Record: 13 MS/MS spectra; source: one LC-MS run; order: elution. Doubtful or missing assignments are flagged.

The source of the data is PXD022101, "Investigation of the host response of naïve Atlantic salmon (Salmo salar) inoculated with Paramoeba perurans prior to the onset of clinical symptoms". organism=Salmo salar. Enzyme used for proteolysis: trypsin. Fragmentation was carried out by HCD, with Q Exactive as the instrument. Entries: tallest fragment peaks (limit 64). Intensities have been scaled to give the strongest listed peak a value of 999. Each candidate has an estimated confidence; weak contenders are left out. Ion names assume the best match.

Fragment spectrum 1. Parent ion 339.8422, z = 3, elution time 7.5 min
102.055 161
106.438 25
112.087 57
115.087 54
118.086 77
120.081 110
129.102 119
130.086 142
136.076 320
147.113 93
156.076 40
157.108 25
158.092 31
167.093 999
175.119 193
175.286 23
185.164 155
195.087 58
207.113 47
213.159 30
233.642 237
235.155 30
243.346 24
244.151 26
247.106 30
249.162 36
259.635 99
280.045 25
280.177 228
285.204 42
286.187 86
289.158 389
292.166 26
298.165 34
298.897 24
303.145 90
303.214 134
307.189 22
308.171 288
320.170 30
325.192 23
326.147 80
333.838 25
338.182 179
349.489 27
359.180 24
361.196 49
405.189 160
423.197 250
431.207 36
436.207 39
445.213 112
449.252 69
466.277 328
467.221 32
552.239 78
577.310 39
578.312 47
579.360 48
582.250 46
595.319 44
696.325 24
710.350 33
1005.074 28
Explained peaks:
  147.113 y1
  303.214 y2
  466.277 y3
  233.642 y3^2
  595.319 y4
  298.165 y4^2
  710.350 y5
  195.087 b1
  308.171 b2
  423.197 b3
  552.239 b4
  436.207 b6^2
  129.102 y1-H2O
  130.086 y1-NH3
  285.204 y2-H2O
  286.187 y2-NH3
  449.252 y3-NH3
  577.310 y4-H2O
  289.158 y4-H2O^2
  405.189 b3-H2O
  167.093 a1
  280.177 a2
  333.838 parent-H2O^3
  320.170 int. YR
  102.055 imm. E
  112.087 imm. R-NH3
  136.076 imm. Y
Sequences that fit:
1. [Carbamidomethyl]-HIDEYRK (leaning, 65%)
2. H[Carbamidomethyl]IDEYRK (doubtful, 25%)

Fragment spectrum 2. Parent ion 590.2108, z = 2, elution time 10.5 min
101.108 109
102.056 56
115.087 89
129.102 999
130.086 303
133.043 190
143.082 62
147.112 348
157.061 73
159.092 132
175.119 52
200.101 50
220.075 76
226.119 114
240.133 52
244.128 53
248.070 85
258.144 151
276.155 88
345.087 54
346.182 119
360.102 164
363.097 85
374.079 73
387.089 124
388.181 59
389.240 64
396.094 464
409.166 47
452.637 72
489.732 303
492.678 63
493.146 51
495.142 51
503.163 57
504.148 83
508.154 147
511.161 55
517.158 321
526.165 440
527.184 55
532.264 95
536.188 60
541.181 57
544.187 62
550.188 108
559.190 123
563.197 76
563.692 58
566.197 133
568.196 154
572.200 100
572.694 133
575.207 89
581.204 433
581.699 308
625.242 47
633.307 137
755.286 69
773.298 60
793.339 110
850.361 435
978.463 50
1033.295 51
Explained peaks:
  147.112 y1
  276.155 y2
  389.240 y3
  409.166 y7^2
  248.070 b2
  363.097 b3
  129.102 y1-H2O
  130.086 y1-NH3
  258.144 y2-H2O
  345.087 b3-H2O
  133.043 a1
  220.075 a2
  581.204 parent-H2O^2
  581.699 parent-NH3^2
  101.108 imm. K
  102.056 imm. E
Sequences that fit:
1. C[Carbamidomethyl]SDSTSDLEK and a calcium ion in place of two protons (+37.947 Da), position not fixed by the fragments (fairly confident, 90%)

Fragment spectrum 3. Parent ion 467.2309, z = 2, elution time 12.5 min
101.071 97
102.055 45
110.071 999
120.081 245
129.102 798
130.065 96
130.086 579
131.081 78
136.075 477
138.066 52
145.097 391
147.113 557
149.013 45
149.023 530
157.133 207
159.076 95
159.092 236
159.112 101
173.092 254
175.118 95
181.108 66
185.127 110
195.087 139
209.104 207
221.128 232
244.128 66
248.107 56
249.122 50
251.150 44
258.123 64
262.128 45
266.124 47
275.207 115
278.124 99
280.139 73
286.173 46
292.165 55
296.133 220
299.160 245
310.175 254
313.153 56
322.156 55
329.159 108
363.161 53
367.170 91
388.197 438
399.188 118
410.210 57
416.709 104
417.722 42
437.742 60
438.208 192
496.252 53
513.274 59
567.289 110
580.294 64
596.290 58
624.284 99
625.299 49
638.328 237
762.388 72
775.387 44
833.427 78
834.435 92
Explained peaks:
  147.113 y1
  310.175 y2
  496.252 y3
  567.289 y4
  638.328 y5
  775.387 y6
  388.197 y6^2
  416.709 y7^2
  159.076 b2
  296.133 b3
  367.170 b4
  438.208 b5
  624.284 b6
  129.102 y1-H2O
  130.086 y1-NH3
  292.165 y2-H2O
  278.124 b3-H2O
  131.081 a2
  596.290 a6
  181.108 int. HA-CO
  195.087 int. GH
  209.104 int. HA
  258.123 int. AW
  266.124 int. GHA
  280.139 int. HAA
  329.159 int. AAW
  110.071 imm. H
  136.075 imm. Y
  159.092 imm. W
Sequences that fit:
1. TGHAAWYK (confident, 99%)

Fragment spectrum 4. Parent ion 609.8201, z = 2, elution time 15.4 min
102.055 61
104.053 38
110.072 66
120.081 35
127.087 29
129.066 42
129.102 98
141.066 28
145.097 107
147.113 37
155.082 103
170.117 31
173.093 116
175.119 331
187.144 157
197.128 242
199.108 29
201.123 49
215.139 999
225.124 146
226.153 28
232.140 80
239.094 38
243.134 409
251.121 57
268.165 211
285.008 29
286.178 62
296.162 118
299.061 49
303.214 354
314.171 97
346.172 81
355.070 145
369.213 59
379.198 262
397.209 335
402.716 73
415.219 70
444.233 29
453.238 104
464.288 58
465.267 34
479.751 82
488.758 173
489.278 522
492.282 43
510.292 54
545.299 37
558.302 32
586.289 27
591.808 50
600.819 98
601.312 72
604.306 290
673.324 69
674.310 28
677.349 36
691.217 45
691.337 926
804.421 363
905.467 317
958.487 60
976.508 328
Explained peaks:
  175.119 y1
  303.214 y2
  489.278 y4
  604.306 y5
  691.337 y6
  346.172 y6^2
  804.421 y7
  402.716 y7^2
  905.467 y8
  453.238 y8^2
  976.508 y9
  488.758 y9^2
  545.299 y10^2
  243.134 b2
  314.171 b3
  415.219 b4
  586.289 y5-H2O
  673.324 y6-H2O
  674.310 y6-NH3
  444.233 y8-H2O^2
  958.487 y9-H2O
  479.751 y9-H2O^2
  225.124 b2-H2O
  296.162 b3-H2O
  397.209 b4-H2O
  510.292 b5-H2O
  102.055 a1
  215.139 a2
  286.178 a3
  600.819 parent-H2O^2
  601.312 parent-NH3^2
  145.097 int. AT-CO
  155.082 int. AT-H2O
  173.093 int. AT
  201.123 int. LS
Sequences that fit:
1. ELATLSN[Deamidated]GEKR (confident, 99%)

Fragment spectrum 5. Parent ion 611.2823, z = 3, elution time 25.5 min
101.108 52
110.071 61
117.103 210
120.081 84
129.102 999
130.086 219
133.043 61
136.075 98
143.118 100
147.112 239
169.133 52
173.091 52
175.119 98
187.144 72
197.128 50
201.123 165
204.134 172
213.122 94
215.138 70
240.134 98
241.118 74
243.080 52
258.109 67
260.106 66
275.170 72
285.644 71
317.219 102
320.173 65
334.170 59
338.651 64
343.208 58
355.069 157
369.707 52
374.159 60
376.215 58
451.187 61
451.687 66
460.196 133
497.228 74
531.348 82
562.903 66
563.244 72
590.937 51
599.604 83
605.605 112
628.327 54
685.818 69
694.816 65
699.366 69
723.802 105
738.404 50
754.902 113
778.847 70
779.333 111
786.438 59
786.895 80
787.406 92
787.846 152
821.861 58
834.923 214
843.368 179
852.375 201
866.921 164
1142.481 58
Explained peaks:
  147.112 y1
  204.134 y2
  275.170 y3
  376.215 y4
  460.196 y9^2
  694.816 y14^2
  787.846 y16^2
  852.375 y17^2
  628.327 b6
  699.366 b7
  779.333 b15^2
  843.368 b17^2
  129.102 y1-H2O
  130.086 y1-NH3
  451.187 y9-H2O^2
  451.687 y9-NH3^2
  685.818 y14-H2O^2
  778.847 y16-H2O^2
  240.134 b2-H2O
  241.118 b2-NH3
  497.228 b5-H2O
  101.108 a1
  605.605 parent-NH3^3
  258.109 int. ADA
  136.075 imm. Y
Sequences that fit:
1. KEADAIAVDGGEVYTAGK + a calcium ion in place of two protons (+37.947 Da) (site open) (fairly confident, 90%)

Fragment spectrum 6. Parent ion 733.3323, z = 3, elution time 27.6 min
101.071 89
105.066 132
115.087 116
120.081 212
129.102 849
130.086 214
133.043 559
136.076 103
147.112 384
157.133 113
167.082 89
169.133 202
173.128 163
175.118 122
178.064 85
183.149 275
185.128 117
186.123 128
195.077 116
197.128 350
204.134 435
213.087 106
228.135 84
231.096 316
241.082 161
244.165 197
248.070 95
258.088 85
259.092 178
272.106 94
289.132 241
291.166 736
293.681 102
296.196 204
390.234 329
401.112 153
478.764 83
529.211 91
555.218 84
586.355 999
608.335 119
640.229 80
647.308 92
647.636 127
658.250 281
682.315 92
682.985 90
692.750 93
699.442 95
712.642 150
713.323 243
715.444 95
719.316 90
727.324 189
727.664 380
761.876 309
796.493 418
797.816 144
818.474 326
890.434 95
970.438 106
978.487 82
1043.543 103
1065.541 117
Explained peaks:
  147.112 y1
  204.134 y2
  291.166 y3
  390.234 y4
  586.355 y6
  293.681 y6^2
  699.442 y7
  796.493 y8
  478.764 y9^2
  1043.543 y10
  890.434 y16^2
  647.308 y17^3
  259.092 b2
  129.102 y1-H2O
  130.086 y1-NH3
  186.123 y2-H2O
  241.082 b2-H2O
  401.112 b3-H2O
  529.211 b4-H2O
  692.750 b11-H2O^2
  797.816 b13-H2O^2
  231.096 a2
  727.324 parent-H2O^3
  727.664 parent-NH3^3
  169.133 int. PV-CO
  197.128 int. PV
  248.070 int. SC[Carbamidomethyl]
  258.088 int. PC[Carbamidomethyl]
  289.132 int. C[Carbamidomethyl]K
  296.196 int. PVV
  133.043 imm. C(cam)
  647.636 y17^3 M+1
Sequences that fit:
1. EEC[Carbamidomethyl]KEPC[Carbamidomethyl]TVSC[Carbamidomethyl]PIPVVSGK + a sodium ion in place of a proton (+21.982 Da) (site open) (fairly confident, 90%)

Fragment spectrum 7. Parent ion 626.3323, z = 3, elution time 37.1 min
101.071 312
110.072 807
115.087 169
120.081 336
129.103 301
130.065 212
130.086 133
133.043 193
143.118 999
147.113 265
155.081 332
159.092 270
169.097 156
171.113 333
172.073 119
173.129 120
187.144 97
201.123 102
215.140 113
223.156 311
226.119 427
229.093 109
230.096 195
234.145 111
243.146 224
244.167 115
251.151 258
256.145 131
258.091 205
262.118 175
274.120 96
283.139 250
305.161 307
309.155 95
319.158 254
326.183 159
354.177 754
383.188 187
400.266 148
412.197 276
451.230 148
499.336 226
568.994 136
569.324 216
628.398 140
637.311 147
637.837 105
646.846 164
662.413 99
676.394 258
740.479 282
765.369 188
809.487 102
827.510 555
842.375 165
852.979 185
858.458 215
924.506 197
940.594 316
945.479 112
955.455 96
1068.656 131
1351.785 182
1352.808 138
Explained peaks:
  147.113 y1
  858.458 y8
  646.846 y12^2
  258.091 b2
  129.103 y1-H2O
  130.086 y1-NH3
  637.837 y12-H2O^2
  133.043 a1
  230.096 a2
  110.072 imm. H
Sequences that fit:
1. C[Carbamidomethyl]PTLLPLHSPEGLESVK (leaning, 80%)

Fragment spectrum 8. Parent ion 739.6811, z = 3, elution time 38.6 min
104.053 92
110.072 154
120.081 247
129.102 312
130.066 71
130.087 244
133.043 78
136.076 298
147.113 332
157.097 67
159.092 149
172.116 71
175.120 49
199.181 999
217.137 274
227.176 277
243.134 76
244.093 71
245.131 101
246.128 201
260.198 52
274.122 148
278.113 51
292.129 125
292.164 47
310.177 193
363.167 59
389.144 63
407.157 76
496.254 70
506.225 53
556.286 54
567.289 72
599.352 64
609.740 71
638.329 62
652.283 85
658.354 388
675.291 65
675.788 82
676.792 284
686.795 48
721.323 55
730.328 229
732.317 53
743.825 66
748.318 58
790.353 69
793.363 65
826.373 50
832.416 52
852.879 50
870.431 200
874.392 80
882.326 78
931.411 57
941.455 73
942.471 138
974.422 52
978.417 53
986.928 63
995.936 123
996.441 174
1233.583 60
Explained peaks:
  147.113 y1
  310.177 y2
  496.254 y3
  567.289 y4
  638.329 y5
  832.416 y7
  686.795 y11^2
  874.392 y14^2
  931.411 y15^2
  995.936 y16^2
  227.176 b2
  790.353 b13^2
  129.102 y1-H2O
  130.087 y1-NH3
  292.164 y2-H2O
  986.928 y16-H2O^2
  852.879 b15-NH3^2
  199.181 a2
  243.134 int. LE
  244.093 int. EN
  278.113 int. NY
  389.144 int. ENY-H2O
  407.157 int. ENY
  506.225 int. ENYV
  110.072 imm. H
  133.043 imm. C(cam)
  136.076 imm. Y
  159.092 imm. W
  996.441 y16^2 M+1
Sequences that fit:
1. LLENYVIEQC[Carbamidomethyl]TGHAAWYK, carrying a sodium ion in place of a proton (+21.982 Da) at an undetermined site (fairly confident, 90%)

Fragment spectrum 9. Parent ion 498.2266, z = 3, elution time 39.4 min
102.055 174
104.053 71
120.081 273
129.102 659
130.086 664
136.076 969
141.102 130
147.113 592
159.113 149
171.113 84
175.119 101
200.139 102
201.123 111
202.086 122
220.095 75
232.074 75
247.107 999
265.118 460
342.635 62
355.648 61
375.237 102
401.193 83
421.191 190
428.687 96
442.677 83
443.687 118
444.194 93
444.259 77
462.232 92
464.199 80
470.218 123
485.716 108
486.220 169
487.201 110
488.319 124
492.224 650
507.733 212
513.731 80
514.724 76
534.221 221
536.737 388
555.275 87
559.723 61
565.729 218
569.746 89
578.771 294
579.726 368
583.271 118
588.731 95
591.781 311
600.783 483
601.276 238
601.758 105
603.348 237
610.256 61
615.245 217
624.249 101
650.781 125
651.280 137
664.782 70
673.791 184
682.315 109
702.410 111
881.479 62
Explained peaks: -
Sequences that fit: unknown

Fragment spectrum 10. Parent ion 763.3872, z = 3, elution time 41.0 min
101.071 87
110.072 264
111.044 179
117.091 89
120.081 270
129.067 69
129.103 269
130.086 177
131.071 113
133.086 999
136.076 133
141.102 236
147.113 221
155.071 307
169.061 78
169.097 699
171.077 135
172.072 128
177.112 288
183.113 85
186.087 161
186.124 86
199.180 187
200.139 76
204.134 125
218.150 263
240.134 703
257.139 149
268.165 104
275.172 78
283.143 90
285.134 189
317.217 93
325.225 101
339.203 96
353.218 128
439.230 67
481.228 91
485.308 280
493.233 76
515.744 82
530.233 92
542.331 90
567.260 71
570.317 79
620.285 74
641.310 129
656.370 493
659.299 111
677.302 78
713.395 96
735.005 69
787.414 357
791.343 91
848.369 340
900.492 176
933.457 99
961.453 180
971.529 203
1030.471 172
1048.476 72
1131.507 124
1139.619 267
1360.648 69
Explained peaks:
  147.113 y1
  218.150 y2
  317.217 y3
  485.308 y5
  656.370 y7
  787.414 y8
  900.492 y9
  971.529 y10
  1139.619 y12
  570.317 y12^2
  530.233 b4
  677.302 b5
  848.369 b7
  961.453 b8
  481.228 b8^2
  1048.476 b9
  129.103 y1-H2O
  130.086 y1-NH3
  200.139 y2-H2O
  659.299 b5-H2O
  1030.471 b9-H2O
  515.744 b9-H2O^2
  1131.507 b10-H2O
  933.457 a8
  240.134 int. PAA
  268.165 int. PAV
  339.203 int. PAVA
  353.218 int. PAAI
  110.072 imm. H
  120.081 imm. F
Sequences that fit:
1. H[Carbamidomethyl]FSTFGNLSTPAAIMGNPAVAK (doubtful, 30%)

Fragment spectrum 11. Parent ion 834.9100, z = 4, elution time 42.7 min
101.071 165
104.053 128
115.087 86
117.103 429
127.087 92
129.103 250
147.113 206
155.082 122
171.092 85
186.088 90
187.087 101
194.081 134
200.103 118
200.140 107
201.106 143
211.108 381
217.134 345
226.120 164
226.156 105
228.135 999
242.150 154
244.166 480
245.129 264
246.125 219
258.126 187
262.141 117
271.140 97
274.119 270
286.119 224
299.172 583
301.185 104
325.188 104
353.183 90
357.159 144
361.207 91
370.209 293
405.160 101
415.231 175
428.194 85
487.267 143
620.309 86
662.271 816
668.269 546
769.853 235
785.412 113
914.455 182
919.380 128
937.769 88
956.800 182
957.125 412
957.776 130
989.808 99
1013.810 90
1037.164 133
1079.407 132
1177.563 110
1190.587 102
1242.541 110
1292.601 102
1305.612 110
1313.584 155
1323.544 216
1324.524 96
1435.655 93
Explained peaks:
  147.113 y1
  244.166 y2
  415.231 y4
  785.412 y7
  914.455 y8
  1190.587 y10
  1305.612 y11
  937.769 y26^3
  956.800 y27^3
  989.808 y28^3
  1037.164 y30^3
  228.135 b2
  299.172 b3
  370.209 b4
  129.103 y1-H2O
  226.156 y2-H2O
  171.092 y3-NH3^2
  211.108 b2-NH3
  353.183 b4-NH3
  200.140 a2
  242.150 int. AAV
  271.140 int. QAA
  325.188 int. AVGP
  101.071 imm. Q
  104.053 imm. M
Sequences that fit:
1. VQAAVGPMTESLGQGQGQAAKDYIEELQGNPK plus a sodium ion in place of a proton (+21.982 Da), site not determined (tentative, 40%)

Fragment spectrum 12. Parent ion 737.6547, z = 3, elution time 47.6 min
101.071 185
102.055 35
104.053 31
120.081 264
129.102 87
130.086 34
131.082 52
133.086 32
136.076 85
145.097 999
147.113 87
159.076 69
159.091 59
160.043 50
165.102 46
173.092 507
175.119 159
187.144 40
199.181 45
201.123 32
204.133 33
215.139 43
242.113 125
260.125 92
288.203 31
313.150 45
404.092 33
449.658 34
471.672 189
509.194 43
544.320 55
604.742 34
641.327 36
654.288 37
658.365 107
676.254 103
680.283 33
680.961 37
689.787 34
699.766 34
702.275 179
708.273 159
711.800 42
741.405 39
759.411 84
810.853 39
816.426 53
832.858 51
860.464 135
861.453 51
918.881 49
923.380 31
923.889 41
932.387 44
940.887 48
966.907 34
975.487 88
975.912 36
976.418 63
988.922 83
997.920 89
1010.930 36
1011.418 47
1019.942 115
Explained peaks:
  175.119 y1
  288.203 y2
  544.320 y4
  658.365 y5
  759.411 y6
  860.464 y7
  975.487 y8
  711.800 y11^2
  832.858 y13^2
  976.418 y16^2
  1019.942 y17^2
  173.092 b2
  260.125 b3
  741.405 y6-H2O
  932.387 y15-NH3^2
  1010.930 y17-H2O^2
  1011.418 y17-NH3^2
  242.113 b3-H2O
  313.150 b4-H2O
  145.097 a2
  131.082 int. AS-CO
  159.076 int. AS
  101.071 imm. Q
  102.055 imm. E
  120.081 imm. F
Sequences that fit:
1. TASATDIEDFFDTTNQQIR with a calcium ion in place of two protons (+37.947 Da) (unlocalised) (fairly confident, 90%)

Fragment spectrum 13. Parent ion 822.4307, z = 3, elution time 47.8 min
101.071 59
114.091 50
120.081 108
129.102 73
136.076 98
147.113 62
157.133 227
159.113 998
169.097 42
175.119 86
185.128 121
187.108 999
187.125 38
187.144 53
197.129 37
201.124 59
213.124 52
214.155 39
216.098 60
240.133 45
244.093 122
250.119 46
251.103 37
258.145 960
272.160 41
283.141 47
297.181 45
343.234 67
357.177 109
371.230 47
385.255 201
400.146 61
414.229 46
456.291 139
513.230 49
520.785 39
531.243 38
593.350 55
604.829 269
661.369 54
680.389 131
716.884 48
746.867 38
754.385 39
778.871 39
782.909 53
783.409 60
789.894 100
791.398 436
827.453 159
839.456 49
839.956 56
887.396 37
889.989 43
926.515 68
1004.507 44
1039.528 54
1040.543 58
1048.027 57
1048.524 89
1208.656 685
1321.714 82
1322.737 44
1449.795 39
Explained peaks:
  175.119 y1
  385.255 y3
  456.291 y4
  593.350 y5
  297.181 y5^2
  680.389 y6
  827.453 y7
  414.229 y7^2
  926.515 y8
  520.785 y9^2
  1208.656 y11
  604.829 y11^2
  661.369 y12^2
  1449.795 y13
  782.909 y14^2
  839.456 y15^2
  889.989 y16^2
  1004.507 y18^2
  1048.027 y19^2
  187.108 b2
  258.145 b3
  371.230 b4
  716.884 y13-NH3^2
  1039.528 y19-NH3^2
  169.097 b2-H2O
  240.133 b3-H2O
  159.113 a2
  343.234 a4
  157.133 int. AL-CO
  185.128 int. AL
  201.124 int. LS
  216.098 int. NT
  244.093 int. DQ
  272.160 int. ALS
  283.141 int. PAN
  357.177 int. LDQ
  101.071 imm. Q
  120.081 imm. F
  783.409 y14^2 M+1
  839.956 y15^2 M+1
  1048.524 y19^2 M+1
Sequences that fit:
1. SVALSDNTLDQLPANVFSHAPLR (confident, 99%)